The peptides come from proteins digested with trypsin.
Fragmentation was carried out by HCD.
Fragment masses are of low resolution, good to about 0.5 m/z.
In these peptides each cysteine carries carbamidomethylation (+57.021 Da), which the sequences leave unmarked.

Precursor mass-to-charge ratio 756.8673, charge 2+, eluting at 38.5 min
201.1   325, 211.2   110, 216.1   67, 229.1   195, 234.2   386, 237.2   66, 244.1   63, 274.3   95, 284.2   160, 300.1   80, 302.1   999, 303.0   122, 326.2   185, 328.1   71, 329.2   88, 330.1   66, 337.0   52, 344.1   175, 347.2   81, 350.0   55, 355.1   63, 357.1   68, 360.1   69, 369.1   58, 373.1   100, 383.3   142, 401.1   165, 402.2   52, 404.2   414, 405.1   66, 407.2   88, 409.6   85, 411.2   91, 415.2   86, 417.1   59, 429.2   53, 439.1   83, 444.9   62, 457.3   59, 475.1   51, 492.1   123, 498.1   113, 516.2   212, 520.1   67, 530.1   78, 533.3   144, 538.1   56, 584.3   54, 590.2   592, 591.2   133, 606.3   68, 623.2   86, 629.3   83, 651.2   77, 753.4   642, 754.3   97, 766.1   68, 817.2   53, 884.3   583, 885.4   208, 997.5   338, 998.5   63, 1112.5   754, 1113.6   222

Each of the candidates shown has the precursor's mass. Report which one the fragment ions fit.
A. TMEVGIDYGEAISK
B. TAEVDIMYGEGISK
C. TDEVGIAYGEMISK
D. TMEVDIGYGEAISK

B
Totals of matched b and y ions: 3 for A, 14 for B, 4 for C and 2 for D.

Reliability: 0.99
Marked peaks:
234.2 → y2
347.2 → y3
404.2 → y4
533.3 → y5
590.2 → y6
753.4 → y7
884.3 → y8
997.5 → y9
1112.5 → y10
606.3 → y11^2
302.1 → b3
401.1 → b4
516.2 → b5
629.3 → b6
216.1 → y2-H2O
329.2 → y3-H2O
284.2 → b3-H2O
498.1 → b5-H2O
373.1 → a4
402.2 → b4 iso1
405.1 → y4 iso1
591.2 → y6 iso1
754.3 → y7 iso1
885.4 → y8 iso1
998.5 → y9 iso1
1113.6 → y10 iso1